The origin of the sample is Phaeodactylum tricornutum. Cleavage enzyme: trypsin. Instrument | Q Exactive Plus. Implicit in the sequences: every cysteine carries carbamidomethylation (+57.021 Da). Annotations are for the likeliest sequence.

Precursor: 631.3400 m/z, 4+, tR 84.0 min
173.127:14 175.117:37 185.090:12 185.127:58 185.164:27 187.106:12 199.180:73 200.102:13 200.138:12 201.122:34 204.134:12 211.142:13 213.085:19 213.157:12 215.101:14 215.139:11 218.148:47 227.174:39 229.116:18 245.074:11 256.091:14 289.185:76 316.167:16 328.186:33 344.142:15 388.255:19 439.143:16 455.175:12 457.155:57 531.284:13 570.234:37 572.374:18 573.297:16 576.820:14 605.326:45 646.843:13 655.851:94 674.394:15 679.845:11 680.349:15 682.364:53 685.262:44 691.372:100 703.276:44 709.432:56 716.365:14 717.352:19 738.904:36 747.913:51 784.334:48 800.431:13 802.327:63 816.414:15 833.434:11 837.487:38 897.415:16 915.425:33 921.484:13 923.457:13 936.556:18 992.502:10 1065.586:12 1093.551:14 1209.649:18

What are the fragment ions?
y2 +AK = 218.148, y3 +A = 289.185, y4 +V = 388.255, y6 +AL = 572.374, y7 +H = 709.432, y8 +Q = 837.487, y9 +V = 936.556, y10 +E = 1065.586, y11(2+) +S = 576.820, y12 +G = 1209.649, y12(2+) = 605.326, y13(2+) +T = 655.851, y14(2+) +A = 691.372, y15(2+) +I = 747.913, b6 = 703.276, b8 +VI = 915.425, y2-H2O = 200.138, y2-NH3 = 201.122, y13-H2O(2+) = 646.843, y14-H2O(2+) = 682.364, y15-H2O(2+) = 738.904, b2-H2O = 213.085, b4-H2O = 457.155, b5-H2O = 570.234, b6-H2O = 685.262, b7-H2O = 784.334, b8-H2O = 897.415, internal-IA = 185.127, internal-VI-CO = 185.164, internal-DV-CO = 187.106, internal-II-CO = 199.180, internal-VI = 213.157, internal-DV = 215.101, internal-II = 227.174, internal-DL = 229.116, internal-ED = 245.074, internal-LDV = 328.186, internal-DLD = 344.142

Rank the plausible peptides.
ETEDLDVIIIATGSEVQHALVAAK
Assignment confidence: very high, 99%